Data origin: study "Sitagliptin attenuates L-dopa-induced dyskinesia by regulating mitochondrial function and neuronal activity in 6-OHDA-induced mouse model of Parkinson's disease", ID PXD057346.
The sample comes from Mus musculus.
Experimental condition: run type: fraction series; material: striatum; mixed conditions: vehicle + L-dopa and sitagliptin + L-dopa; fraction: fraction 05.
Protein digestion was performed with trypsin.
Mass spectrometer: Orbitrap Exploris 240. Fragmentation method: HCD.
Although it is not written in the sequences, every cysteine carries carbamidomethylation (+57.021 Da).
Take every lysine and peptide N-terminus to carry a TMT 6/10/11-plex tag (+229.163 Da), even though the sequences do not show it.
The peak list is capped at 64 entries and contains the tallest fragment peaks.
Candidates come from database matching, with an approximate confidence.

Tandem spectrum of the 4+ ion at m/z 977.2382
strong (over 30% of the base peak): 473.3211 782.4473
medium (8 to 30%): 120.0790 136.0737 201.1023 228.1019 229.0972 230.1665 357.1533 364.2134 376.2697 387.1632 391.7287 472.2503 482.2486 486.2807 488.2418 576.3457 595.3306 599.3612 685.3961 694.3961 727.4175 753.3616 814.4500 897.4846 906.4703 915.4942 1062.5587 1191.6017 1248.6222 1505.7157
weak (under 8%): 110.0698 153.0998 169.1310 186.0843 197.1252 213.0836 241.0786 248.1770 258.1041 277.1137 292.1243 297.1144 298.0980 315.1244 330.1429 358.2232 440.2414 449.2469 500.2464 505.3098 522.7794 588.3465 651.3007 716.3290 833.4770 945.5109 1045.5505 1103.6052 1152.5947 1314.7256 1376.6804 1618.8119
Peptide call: QQLQSTFEGQEIPMTGIPMQPVYQYPPDPK - 99%
Mods: only the fixed ones | Molecular formula: C171[13C]8H275N39[15N]2O52S2 | Backbone bonds with an ion: 18 of 29 | Measured neutral mass: 3904.924 Da | Stretches of unproven order: P13-Q24
Interpreted peaks: imm F = 120.0790 | imm Y = 136.0737 | int. PV-CO = 169.1310 | int. GQ = 186.0843 | int. PV = 197.1252 | int. PM-CO = 201.1023 | int. PD = 213.0836 | int. PM = 229.0972 | intact tag = 230.1665 | int. QE = 258.1041 | int. FE = 277.1137 | int. YQ = 292.1243 | int. EGQ-H2O = 297.1144 | int. EGQ = 315.1244 | int. PMT = 330.1429 | int. PMQ = 357.1533 | b1+ = 358.2232 | y1+ = 376.2697 | int. PMTG = 387.1632 | y5++ = 391.7287 | y2+ = 473.3211 | b2+ = 486.2807 | int. QPVY = 488.2418 | int. PMTGI = 500.2464 | y3+ = 588.3465 | b3+ = 599.3612 | int. PVYQY = 651.3007 | y4+ = 685.3961 | int. PMQPVY = 716.3290 | b4+ = 727.4175 | y5+ = 782.4473 | b5+ = 814.4500 | b6-H2O+ = 897.4846 | b6+ = 915.4942 | y6+ = 945.5109 | b7+ = 1062.5587 | b8+ = 1191.6017 | b9+ = 1248.6222 | b10+ = 1376.6804 | b11+ = 1505.7157 | b12+ = 1618.8119